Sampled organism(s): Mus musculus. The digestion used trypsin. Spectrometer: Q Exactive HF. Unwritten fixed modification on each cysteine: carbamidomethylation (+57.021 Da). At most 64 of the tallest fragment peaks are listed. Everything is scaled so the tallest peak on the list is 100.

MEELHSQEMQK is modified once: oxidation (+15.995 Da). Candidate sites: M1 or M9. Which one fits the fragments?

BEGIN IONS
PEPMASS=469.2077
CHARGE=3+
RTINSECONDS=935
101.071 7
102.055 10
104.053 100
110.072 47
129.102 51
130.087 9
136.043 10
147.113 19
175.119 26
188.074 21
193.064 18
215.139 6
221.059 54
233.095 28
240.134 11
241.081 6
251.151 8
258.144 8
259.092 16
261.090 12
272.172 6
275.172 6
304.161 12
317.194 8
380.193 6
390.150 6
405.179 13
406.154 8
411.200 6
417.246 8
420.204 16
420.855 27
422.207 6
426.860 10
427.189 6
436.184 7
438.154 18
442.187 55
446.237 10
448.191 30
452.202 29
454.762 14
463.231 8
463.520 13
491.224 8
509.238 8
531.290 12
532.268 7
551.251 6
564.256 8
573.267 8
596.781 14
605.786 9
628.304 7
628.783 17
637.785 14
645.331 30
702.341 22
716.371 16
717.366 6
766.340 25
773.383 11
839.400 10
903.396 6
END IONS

A modification at M9 accounts for y7++ at 452.202, y10++ at 637.785 and y6+ at 766.340, whereas one at M1 does not. The answer is M9, corresponding to MEELHSQEM[+15.9949]QK.

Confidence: 99%
Peak labels:
imm Q	101.071
imm E	102.055
imm M	104.053
imm H	110.072
y1-H2O+	129.102
y1-NH3+	130.087
y1+	147.113
a2+	233.095
y2-NH3+	258.144
b2+	261.090
y2+	275.172
internal-ELH	380.193
y3-NH3+	405.179
y7-CH4SO++	420.204
y3+	422.207
y7++	452.202
internal-EELH	509.238
y4+	551.251
y9-H2O++	564.256
y9++	573.267
y10-CH4SO++	605.786
y10-H2O++	628.783
y10++	637.785
y6-CH4SO+	702.341
y6+	766.340
y7-CH4SO+	839.400
y7+	903.396